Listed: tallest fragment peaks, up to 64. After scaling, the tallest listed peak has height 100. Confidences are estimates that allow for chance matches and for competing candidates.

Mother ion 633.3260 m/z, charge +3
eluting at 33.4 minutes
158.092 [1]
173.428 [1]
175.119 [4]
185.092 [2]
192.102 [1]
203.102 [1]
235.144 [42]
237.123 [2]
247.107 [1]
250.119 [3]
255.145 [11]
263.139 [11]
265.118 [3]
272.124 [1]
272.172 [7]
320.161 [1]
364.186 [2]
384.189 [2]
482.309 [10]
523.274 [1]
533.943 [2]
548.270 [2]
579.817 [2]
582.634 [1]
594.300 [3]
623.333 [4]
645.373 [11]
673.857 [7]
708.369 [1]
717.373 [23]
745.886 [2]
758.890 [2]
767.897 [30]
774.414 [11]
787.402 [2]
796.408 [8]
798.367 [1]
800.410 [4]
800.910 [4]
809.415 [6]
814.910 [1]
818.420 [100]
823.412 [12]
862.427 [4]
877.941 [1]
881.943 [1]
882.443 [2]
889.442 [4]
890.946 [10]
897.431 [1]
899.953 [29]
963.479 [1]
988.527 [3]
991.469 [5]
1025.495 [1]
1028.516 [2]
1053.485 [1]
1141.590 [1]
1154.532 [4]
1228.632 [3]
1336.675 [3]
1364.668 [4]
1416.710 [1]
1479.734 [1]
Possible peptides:
1. VYTTSTSLRDEYPIPR | 99%
Molecular formula: C84H132N22O28; Calculated monoisotopic mass: 1896.9581 Da; Matched intensity: 81%; From protein: Uncharacterized protein (BVRB_008230, A0A0J8B2U8); Protein positions: 507-522; Organism: Beta vulgaris; Observed mass: 1896.956 Da
Ions assigned: 818.420 (y14^2+), 235.144 (a2), 767.897 (y13^2+), 899.953 (y15^2+), 717.373 (y12^2+), 645.373 (y5), 255.145 (y2-NH3), 774.414 (y6), 263.139 (b2), 890.946 (y15-H2O^2+), 482.309 (y4), 272.172 (y2), 673.857 (y11^2+), 809.415 (y14-H2O^2+), 889.442 (y7), 623.333 (y10^2+), 862.427 (b15^2+), 175.119 (y1), 1228.632 (y10-NH3), 265.118 (int. YT), 758.890 (y13-H2O^2+), 579.817 (y9^2+), 364.186 (b3), 185.092 (int. TT-H2O), 1028.516 (y8-NH3), 237.123 (int. YT-CO), 708.369 (y12-H2O^2+), 1141.590 (y9-NH3), 203.102 (int. TT), 158.092 (y1-NH3), 1416.710 (y12-NH3), 247.107 (int. YT-H2O), 523.274 (y8^2+)

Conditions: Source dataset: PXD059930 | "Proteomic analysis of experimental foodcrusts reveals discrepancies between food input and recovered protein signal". The proteins had been digested by trypsin. The mass spectrometer used was Orbitrap Fusion, with HCD as the fragmentation method.